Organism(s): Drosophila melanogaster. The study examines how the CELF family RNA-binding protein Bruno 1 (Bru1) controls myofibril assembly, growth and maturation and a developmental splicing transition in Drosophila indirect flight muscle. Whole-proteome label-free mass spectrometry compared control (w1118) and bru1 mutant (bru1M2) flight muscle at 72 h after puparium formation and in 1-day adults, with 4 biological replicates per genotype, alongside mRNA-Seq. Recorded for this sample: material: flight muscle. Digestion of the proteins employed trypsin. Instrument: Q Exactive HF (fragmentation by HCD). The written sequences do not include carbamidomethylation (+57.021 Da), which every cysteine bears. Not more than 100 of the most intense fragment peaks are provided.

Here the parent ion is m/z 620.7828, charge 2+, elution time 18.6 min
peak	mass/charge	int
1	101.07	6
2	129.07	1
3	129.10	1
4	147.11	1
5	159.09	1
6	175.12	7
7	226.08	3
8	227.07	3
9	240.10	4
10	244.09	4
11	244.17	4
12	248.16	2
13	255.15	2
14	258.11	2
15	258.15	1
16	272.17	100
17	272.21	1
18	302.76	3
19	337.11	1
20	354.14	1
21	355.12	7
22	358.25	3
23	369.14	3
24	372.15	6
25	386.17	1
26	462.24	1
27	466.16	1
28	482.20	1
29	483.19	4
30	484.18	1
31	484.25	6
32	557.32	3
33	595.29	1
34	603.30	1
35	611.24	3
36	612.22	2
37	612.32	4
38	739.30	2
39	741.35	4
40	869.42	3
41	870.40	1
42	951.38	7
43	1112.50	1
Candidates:
1) QDQQEQPDPR (prob. 99%)
Chemical formula: C49H77N17O21
Calculated monoisotopic mass: 1239.5480 Da
Backbone bonds with an ion: 8 of 9
Residues whose order the peaks leave open: P7-D8
Labelled peaks: 101.07 is a1 | 175.12 is y1 | 226.08 is b2-H2O | 227.07 is b2-NH3 | 240.10 is internal QE-H2O | 244.09 is b2 | 255.15 is y2-NH3 | 258.11 is internal QE | 272.17 is y2 | 354.14 is b3-H2O | 355.12 is b3-NH3 | 372.15 is b3 | 386.17 is internal QQE | 482.20 is b4-H2O | 483.19 is b4-NH3 | 484.25 is y4 | 595.29 is y5-NH3 | 611.24 is b5-H2O | 612.22 is b5-NH3 | 612.32 is y5 | 739.30 is b6-H2O | 741.35 is y6 | 869.42 is y7 | 951.38 is b8-H2O | 1112.50 is y9